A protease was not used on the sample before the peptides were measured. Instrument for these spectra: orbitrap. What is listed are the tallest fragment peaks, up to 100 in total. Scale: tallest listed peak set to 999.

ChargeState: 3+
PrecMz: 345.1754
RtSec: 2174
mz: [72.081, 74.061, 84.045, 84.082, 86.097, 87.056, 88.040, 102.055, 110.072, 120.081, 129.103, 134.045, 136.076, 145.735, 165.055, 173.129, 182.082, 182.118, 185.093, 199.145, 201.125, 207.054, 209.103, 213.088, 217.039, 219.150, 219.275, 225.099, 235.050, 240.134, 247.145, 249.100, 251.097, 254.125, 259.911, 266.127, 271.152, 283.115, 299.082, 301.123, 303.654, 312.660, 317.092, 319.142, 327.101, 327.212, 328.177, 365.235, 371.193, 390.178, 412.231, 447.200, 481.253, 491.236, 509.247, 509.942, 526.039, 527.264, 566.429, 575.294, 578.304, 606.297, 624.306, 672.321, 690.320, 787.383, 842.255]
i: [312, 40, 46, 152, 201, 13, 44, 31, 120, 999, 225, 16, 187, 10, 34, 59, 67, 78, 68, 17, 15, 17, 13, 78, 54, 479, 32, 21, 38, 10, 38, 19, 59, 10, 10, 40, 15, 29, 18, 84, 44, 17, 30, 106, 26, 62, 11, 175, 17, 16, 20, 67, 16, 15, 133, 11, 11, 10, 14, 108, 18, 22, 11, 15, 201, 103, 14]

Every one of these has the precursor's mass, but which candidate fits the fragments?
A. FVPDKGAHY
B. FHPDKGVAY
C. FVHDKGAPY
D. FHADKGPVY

It's A: FVPDKGAHY. b and y ions with a match: 8 for A, 1 for B, 3 for C and 1 for D.

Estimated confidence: 0.99
Labelled peaks: 120.081: imm(F) | 219.150: a2 | 72.081: imm(V) | 690.320: y6 | 136.076: imm(Y) | 84.082: imm(K-NH3) | 110.072: imm(H) | 575.294: y5 | 319.142: y2 | 787.383: y7 | 213.088: int PD | 185.093: int PD-CO | 447.200: y4 | 182.082: y1 | 88.040: imm(D) | 266.127: int GAH | 247.145: b2 | 606.297: int PDKGAH | 390.178: y3 | 209.103: int AH